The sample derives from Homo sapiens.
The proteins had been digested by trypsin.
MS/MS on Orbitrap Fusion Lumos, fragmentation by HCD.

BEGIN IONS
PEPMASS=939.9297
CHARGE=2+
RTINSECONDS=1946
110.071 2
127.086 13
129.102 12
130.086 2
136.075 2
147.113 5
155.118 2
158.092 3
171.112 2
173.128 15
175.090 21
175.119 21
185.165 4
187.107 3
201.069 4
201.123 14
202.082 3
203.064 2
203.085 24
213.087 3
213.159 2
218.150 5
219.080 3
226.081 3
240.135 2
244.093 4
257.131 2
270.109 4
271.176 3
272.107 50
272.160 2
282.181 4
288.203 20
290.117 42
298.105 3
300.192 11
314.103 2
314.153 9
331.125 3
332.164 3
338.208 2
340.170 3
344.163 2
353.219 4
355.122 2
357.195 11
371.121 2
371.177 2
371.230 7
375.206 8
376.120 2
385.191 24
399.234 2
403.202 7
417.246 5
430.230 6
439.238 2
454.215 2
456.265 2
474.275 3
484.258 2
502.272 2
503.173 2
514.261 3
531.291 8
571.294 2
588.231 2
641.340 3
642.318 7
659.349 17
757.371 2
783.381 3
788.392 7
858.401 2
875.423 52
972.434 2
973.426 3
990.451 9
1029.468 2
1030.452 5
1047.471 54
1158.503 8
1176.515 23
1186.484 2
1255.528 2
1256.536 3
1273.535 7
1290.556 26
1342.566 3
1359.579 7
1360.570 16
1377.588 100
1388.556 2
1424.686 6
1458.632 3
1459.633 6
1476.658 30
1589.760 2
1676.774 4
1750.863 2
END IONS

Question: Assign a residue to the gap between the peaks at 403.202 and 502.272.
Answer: The residue matching the gap of 99.070 is valine (V), residue mass 99.068.

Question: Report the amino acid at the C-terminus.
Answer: The residue is arginine (R).

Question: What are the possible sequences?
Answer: AMSLVSNEGDSEQNEIR, almost certain

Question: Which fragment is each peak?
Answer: y1 (175.119), y2 (288.203), y3 (417.246), y4 (531.291), y5 (659.349), y6 (788.392), y7 (875.423), y8 (990.451), y9 (1047.471), y10 (1176.515), y11 (1290.556), y12 (1377.588), y13 (1476.658), y15 (1676.774), b2 (203.085), b3 (290.117), b4 (403.202), b5 (502.272), y1-17 (158.092), y2-17 (271.176), y3-18 (399.234), y4-17 (514.261), y5-18 (641.340), y5-17 (642.318), y7-17 (858.401), y8-18 (972.434), y8-17 (973.426), y9-18 (1029.468), y9-17 (1030.452), y10-18 (1158.503), y11-17 (1273.535), y12-18 (1359.579), y12-17 (1360.570), y13-17 (1459.633), b3-18 (272.107), b4-18 (385.191), b5-18 (484.258), b6-18 (571.294), a2 (175.090), a4 (375.206), a5 (474.275), int SL-28 (173.128), int LV-28 (185.165), int VS (187.107), int MS-18 (201.069), int SL (201.123), int SN (202.082), int LV (213.159), int MS (219.080), int NE-18 (226.081), int NE (244.093), int SLV-18 (282.181), int SLV (300.192), int MSL-18 (314.153), int SNE (331.125), int MSL (332.164)

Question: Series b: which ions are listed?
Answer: b2, b3, b4 and b5.